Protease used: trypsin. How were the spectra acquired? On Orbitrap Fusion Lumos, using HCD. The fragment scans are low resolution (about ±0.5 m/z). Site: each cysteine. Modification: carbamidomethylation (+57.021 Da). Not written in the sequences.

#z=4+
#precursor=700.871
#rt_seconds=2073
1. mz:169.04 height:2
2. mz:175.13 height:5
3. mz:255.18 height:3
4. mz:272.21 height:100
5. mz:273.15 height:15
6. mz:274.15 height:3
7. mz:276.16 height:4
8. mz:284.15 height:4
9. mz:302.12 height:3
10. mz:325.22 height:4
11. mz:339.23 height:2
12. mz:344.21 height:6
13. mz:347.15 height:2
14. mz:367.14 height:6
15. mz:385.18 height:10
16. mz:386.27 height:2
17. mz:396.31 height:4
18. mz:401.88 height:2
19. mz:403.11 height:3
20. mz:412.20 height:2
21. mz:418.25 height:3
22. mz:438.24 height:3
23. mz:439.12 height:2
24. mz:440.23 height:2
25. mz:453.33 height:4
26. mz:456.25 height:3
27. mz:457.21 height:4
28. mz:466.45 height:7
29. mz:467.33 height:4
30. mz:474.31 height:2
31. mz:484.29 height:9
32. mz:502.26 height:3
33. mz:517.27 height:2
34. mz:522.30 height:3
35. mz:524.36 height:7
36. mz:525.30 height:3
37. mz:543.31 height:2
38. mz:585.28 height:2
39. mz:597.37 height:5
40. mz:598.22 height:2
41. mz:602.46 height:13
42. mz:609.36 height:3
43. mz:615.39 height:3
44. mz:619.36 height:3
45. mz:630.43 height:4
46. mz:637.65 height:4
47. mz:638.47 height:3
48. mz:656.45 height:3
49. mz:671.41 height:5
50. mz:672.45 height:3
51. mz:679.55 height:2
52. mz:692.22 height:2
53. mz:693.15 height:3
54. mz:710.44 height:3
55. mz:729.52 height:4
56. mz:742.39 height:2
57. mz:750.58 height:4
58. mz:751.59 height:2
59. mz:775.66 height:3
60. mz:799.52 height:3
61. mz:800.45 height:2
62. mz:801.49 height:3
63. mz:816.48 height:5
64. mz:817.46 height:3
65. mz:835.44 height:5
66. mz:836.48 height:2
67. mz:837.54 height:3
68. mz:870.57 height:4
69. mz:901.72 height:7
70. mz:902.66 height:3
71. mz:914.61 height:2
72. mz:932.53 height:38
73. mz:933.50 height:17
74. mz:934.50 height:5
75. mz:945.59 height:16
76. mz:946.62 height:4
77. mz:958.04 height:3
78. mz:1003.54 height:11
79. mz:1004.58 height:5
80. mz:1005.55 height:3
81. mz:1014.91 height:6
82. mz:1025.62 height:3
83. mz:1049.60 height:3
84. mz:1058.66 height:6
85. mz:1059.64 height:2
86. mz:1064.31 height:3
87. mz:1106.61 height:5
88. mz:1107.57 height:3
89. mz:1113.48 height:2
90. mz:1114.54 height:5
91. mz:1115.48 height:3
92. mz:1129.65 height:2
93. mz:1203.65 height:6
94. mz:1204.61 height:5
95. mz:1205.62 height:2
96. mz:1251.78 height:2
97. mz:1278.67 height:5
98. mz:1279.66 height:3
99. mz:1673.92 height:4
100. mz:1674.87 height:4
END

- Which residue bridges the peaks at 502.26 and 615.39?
  The interval measures 113.13 and matches leucine or isoleucine (L/I), residue mass 113.08.

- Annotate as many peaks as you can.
  y1 +R 175.13
y2 +P 272.21
y5 +VVD 585.28
y6 +A 656.45
y10 1106.61
y11 +P 1203.65
y11++ 602.46
b3 +EGD 302.12
b4 +T 403.11
b5 +V 502.26
b6 +L 615.39
b12 1251.78
b4-H2O 385.18
b5-H2O 484.29
b6-H2O 597.37
b10-H2O 1049.60
b4-H2O M+1 386.27
b6-H2O M+1 598.22
y10 M+1 1107.57
y11 M+1 1204.61

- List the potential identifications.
  EGDTVLIKPNLAFQAPPESHAVVDPR
Conf.: 0.99

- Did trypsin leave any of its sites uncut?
  No missed sites.

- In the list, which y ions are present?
  y1, y2, y5, y6, y10 and y11.